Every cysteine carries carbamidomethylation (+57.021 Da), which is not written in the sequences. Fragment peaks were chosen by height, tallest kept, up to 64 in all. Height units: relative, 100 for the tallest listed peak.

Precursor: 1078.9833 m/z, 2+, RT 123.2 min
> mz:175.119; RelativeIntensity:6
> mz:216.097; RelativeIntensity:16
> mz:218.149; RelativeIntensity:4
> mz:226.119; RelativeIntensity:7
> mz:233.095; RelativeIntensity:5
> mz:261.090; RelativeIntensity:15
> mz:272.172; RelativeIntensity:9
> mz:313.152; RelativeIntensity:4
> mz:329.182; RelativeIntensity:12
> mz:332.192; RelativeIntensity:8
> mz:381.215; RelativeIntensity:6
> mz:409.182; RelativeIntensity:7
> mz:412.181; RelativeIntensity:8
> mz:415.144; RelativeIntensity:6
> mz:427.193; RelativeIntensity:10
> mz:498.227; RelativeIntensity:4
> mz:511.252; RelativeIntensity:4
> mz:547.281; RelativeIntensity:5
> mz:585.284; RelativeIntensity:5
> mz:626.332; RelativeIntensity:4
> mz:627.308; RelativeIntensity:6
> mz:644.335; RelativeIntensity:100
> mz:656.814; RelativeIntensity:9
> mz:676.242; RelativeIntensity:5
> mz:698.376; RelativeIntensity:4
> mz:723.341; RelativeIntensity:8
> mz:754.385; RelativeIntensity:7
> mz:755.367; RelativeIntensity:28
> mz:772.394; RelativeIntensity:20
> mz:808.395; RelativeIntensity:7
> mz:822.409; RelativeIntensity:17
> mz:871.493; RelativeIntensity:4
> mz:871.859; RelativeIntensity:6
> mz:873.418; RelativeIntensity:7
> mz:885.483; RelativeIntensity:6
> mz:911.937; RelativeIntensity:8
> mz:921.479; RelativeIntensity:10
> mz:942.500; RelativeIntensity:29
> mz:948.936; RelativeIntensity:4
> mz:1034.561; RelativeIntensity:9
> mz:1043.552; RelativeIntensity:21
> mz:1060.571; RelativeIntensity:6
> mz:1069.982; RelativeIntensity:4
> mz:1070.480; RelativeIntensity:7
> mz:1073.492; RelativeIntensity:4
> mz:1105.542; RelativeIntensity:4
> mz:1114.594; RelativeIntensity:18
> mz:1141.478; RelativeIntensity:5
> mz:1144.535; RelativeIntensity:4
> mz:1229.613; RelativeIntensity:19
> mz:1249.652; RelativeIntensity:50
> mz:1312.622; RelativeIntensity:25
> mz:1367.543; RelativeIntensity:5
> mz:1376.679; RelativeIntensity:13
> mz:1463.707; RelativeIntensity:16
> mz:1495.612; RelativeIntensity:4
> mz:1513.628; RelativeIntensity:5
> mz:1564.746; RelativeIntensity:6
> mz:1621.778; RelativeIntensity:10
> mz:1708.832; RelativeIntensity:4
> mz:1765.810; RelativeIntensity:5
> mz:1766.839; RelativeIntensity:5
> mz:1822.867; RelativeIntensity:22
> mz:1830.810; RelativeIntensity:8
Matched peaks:
218.149  y2
332.192  y3
547.281  y5
644.335  y6
772.394  y7
885.483  y8
942.500  y9
1043.552  y10
1114.594  y11
1229.613  y12
1376.679  y13
1463.707  y14
1564.746  y15
1621.778  y16
1708.832  y17
1765.810  y18
948.936  y19++
261.090  b2
1513.628  b15
626.332  y6-H2O
627.308  y6-NH3
754.385  y7-H2O
755.367  y7-NH3
676.242  b7-H2O
1367.543  b14-H2O
1495.612  b15-H2O
233.095  a2
1069.982  precursor-H2O++
1070.480  precursor-NH3++
216.097  int. SQ
226.119  int. QP
313.152  int. QPS
427.193  int. PSQN
498.227  int. PSQNA
Candidate: MEMGSGTSFDATGIQPSQNAK
Conf.: 99%
PTMs: none; Formula: C88H141N25O34S2; Error: +0.3 ppm; Explained intensity: 60%; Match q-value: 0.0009; Neutral mass: 2155.952 Da; Termini: one end was not made by the enzyme; Order taken from the database: M1-E2, S17-Q18, A20-K21

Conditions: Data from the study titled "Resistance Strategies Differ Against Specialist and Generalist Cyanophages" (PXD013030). Sample details: organism: Synechococcus; treatment: cyanophage infection. Digest: trypsin. Setup: Q Exactive, HCD.